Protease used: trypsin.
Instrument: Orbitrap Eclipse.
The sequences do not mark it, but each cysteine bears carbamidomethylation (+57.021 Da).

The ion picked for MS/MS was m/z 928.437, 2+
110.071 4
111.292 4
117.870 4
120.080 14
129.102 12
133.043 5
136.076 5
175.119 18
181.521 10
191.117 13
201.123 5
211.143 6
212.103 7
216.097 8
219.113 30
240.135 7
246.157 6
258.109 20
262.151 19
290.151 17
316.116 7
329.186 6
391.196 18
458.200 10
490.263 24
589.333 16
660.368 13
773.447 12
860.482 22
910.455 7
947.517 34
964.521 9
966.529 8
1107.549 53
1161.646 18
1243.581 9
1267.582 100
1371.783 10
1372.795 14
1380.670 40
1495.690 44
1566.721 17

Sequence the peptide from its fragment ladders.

Neutral precursor mass: 1854.859 Da, from m/z 928.437 at charge 2+.

We read the y series from the C-terminus, starting from water plus a proton (19.018):
y1 175.119: +156.101 = R
y2 262.151: +87.032 = S
y3 391.196: +129.045 = E
y4 490.263: +99.067 = V
y5 589.333: +99.070 = V
y6 660.368: +71.035 = A
y7 773.447: +113.079 = L/I
y8 860.482: +87.035 = S
y9 947.517: +87.035 = S
y10 1107.549: +160.032 = C(+57.02)
y11 1267.582: +160.033 = C(+57.02)
y12 1380.670: +113.088 = L/I
y13 1495.690: +115.020 = D
y14 1566.721: +71.031 = A
Last y ion to whole peptide (MH+): 289.15 = residues left unassigned

From the N-terminus, the b series, with one proton (1.007) as its origin:
b2 219.113: +218.106 = a gap that may be A + F (this step gives no order)
b3 290.151: +71.038 = A

What the steps support is [218.106]AADLCCSSLAVVESR; they leave the rest open. L stands for leucine or isoleucine, which have the same mass.

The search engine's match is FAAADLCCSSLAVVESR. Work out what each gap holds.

- FA: calculated 218.106, observed 218.106
Peptide mass: 1854.860 Da (calculated).

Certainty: secure
Ion assignments: 120.08 is Imm-F; 133.04 is Imm-C(cam); 175.12 is y1; 191.12 is a2; 201.12 is int. SL; 219.11 is b2; 258.11 is int. AAD; 262.15 is y2; 290.15 is b3; 391.20 is y3; 458.20 is b5-H2O; 490.26 is y4; 589.33 is y5; 660.37 is y6; 773.45 is y7; 860.48 is y8; 947.52 is y9; 1107.55 is y10; 1267.58 is y11; 1380.67 is y12; 1495.69 is y13; 1566.72 is y14